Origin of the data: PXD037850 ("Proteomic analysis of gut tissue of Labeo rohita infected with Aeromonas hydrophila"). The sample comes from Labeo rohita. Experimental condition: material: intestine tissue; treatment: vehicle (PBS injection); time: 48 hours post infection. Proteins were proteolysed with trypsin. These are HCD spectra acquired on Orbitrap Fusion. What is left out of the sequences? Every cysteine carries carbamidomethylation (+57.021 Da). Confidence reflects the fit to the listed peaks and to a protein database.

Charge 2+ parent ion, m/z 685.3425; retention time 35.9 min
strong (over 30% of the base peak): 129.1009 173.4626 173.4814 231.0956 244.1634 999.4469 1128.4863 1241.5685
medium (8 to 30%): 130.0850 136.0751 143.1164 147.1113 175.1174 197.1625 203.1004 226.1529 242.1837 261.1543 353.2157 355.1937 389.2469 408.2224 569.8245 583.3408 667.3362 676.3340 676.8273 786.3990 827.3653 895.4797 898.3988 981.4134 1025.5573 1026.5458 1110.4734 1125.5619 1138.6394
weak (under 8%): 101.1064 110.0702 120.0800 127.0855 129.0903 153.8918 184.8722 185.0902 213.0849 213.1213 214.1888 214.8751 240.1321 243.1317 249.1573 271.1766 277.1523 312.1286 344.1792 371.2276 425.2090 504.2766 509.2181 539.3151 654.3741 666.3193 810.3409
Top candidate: KIETACYDTIR
Estimated confidence: 99%
Modified residues: only the fixed ones
Formula: C58H96N16O20S
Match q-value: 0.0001
Neutral mass: 1368.670 Da
Order not fixed by the main ion series: T9-I10
Peak annotations: 175.1174 is y1 +R, 389.2469 is y3 +TI, 504.2766 is y4 +D, 667.3362 is y5 +Y, 827.3653 is y6 +C, 898.3988 is y7 +A, 999.4469 is y8 +T, 1128.4863 is y9 +E, 1241.5685 is y10 +I, 242.1837 is b2 +KI, 371.2276 is b3 +E, 271.1766 is y2-NH3, 810.3409 is y6-NH3, 1110.4734 is y9-H2O, 353.2157 is b3-H2O, 101.1064 is a1, 214.1888 is a2, 676.3340 is p-H2O^2, 676.8273 is p-NH3^2, 344.1792 is internal-IET, 136.0751 is Y immonium